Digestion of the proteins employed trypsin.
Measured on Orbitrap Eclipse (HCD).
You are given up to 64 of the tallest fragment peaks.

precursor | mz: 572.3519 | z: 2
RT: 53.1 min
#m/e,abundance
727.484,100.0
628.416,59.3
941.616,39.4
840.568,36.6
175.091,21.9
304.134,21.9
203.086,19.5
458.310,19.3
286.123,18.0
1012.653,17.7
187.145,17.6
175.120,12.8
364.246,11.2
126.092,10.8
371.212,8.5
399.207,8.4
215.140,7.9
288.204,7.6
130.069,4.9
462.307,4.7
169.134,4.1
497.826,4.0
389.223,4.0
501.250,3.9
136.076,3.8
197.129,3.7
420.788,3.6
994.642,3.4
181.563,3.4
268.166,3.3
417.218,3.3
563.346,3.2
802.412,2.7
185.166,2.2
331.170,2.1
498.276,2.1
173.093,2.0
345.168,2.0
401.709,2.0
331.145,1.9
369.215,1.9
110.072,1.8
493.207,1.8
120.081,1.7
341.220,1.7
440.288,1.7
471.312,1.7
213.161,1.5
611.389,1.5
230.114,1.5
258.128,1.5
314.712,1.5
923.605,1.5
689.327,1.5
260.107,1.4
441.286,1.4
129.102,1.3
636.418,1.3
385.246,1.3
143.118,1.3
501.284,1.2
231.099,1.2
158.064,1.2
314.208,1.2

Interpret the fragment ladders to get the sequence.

Precursor (2+) at m/z 572.3519: neutral mass 1142.689 Da.

Series: y; read from: C-terminus; start: water plus a proton (19.018):
y1 175.120: +156.102 = R
y2 288.204: +113.084 = L/I
y 458.310: +170.106 = maybe A + V, or G + L/I; order not shown
y 628.416: +170.106 = maybe A + V, or G + L/I; order not shown
y 727.484: +99.068 = V
y 840.568: +113.084 = L/I
y 941.616: +101.048 = T
y 1012.653: +71.037 = A
Last y ion to whole peptide (MH+): 131.04 = M

b-ion ladder, read starting at the N-terminus, from a single proton (1.007):
b2 203.086: +202.079 = maybe A + M, or D + S, or T + T; order not shown
b3 304.134: +101.048 = T
b4 417.218: +113.084 = L/I

What the steps support is MATLV<gap 170.106><gap 170.106>LR; they leave the rest open. L is written for L/I.

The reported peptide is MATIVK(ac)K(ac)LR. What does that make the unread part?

K(ac) weighs 170.106, for the gap of 170.106.
K(ac) weighs 170.106, for the gap of 170.106.
Whole peptide: calculated 1142.685 Da, measured 1142.689.

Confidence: 90%
Fragment ions: imm. K(ac)-NH3 126.09 | imm. K(ac) 143.12 | internal AT 173.09 | a2+ 175.09 | y1+ 175.12 | internal IV-CO 185.17 | internal TI-CO 187.15 | internal TI-H2O 197.13 | b2+ 203.09 | internal IV 213.16 | internal TI 215.14 | b3-H2O+ 286.12 | y2+ 288.20 | b3+ 304.13 | internal TIV 314.21 | y4++ 314.71 | internal K(ac)K(ac) 341.22 | y5++ 364.25 | internal ATIV 385.25 | a4+ 389.22 | b4-H2O+ 399.21 | b4+ 417.22 | y6++ 420.79 | internal VK(ac)K(ac) 440.29 | y3-NH3+ 441.29 | y3+ 458.31 | y7-H2O++ 462.31 | y7++ 471.31 | y8-H2O++ 497.83 | b5-H2O+ 498.28 | p-H2O++ 563.35 | y4-NH3+ 611.39 | y4+ 628.42 | y5+ 727.48 | y6+ 840.57 | y7-H2O+ 923.61 | y7+ 941.62 | y8-H2O+ 994.64 | y8+ 1012.65